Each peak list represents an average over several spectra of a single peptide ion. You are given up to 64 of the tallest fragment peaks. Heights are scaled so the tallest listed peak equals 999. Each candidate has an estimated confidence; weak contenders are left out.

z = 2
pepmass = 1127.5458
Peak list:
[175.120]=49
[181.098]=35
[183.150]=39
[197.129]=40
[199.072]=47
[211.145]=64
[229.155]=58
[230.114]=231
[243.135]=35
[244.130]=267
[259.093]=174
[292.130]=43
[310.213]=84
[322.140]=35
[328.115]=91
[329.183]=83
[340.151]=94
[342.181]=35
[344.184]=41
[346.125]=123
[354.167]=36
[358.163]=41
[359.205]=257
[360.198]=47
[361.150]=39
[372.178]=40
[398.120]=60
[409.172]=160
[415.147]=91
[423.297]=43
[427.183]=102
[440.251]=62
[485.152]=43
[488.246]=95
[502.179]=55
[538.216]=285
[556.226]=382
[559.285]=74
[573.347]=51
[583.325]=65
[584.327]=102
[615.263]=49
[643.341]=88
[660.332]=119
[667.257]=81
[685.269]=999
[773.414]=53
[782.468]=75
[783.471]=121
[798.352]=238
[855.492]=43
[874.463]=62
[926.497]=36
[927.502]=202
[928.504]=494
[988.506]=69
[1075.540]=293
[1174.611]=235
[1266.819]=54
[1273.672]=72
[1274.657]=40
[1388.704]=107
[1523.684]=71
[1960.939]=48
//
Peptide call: YQCIAAICDVVSNTLTAEPSR
How sure: 0.99
Other possibilities: none found
Modifications: none
Theoretical neutral mass: 2253.0770 Da
Explained intensity: 23%
Backbone bonds with an ion: 13 of 20
Order not fixed by the main ion series: Y1-Q2, C3-C8, P19-S20
Interpreted peaks:
| m/z | ion |
|---|---|
| 175.120 | y1 |
| 292.130 | b2 |
| 329.183 | internal NTL |
| 342.181 | y3-17 |
| 359.205 | y3 |
| 488.246 | y4 |
| 559.285 | y5 |
| 660.332 | y6 |
| 773.414 | y7 |
| 874.463 | y8 |
| 988.506 | y9 |
| 1075.540 | y10 |
| 1174.611 | y11 |
| 1273.672 | y12 |
| 1274.657 | y12 iso1 |
| 1388.704 | y13 |

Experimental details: Sample species: Escherichia coli. Fragment ions were generated by HCD.